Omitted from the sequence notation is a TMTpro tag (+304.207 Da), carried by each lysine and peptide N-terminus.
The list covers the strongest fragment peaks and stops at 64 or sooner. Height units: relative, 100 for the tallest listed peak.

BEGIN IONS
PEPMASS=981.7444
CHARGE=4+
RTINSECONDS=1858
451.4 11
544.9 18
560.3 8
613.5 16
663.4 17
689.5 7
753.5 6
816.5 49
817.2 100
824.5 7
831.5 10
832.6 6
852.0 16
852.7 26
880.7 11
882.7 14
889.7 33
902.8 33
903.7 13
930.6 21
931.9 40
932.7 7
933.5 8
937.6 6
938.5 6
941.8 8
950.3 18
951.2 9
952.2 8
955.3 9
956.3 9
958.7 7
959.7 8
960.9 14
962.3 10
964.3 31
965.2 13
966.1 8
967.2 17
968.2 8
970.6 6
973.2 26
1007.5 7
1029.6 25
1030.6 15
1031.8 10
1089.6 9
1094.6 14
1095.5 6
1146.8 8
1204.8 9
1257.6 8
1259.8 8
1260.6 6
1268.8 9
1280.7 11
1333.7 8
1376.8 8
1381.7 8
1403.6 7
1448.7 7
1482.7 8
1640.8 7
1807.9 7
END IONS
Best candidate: GTEAPAVVTEEEDDDEETAPPVIAPRPDHTK
Confidence: 99%
Chemical formula: C156[13C]14H269N39[15N]4O62; Calculated mass: 3922.9569 Da; Error: -2.1 ppm; Share of listed intensity explained: 37%; Protein: Serine/threonine-protein kinase PAK 2 (PAK2, Q13177); Species: Homo sapiens; Residues the ladder does not order: G1-A4, P5-A6, T9-E10, E12-D13, P20-I23, A24-D28, H29-T30
Explained peaks: y1 = 451.4, y8++ = 613.5, b4 = 663.4, y3 = 689.5, y12++ = 816.5, b6 = 831.5, b6 M+1 = 832.6, y13++ = 852.0, y14++ = 902.8, b7 = 930.6, b15++ = 931.9, y15++ = 967.2, b8 = 1029.6, b8 M+1 = 1030.6, y17++ = 1089.6, y18++ = 1146.8, b10 = 1259.8, b10 M+1 = 1260.6, y20++ = 1268.8, b24-H2O++ = 1376.8

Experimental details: organism=Homo sapiens. The sample: strain: HEK293T; material: cultured cells; extract: AHA-labelled newly synthesized proteins, streptavidin enrichment. The proteins were cleaved with trypsin. The peptide ions were fragmented by CID; the mass spectrometer was Orbitrap Fusion Lumos. Low-resolution MS/MS; allow 0.5 m/z on fragment masses.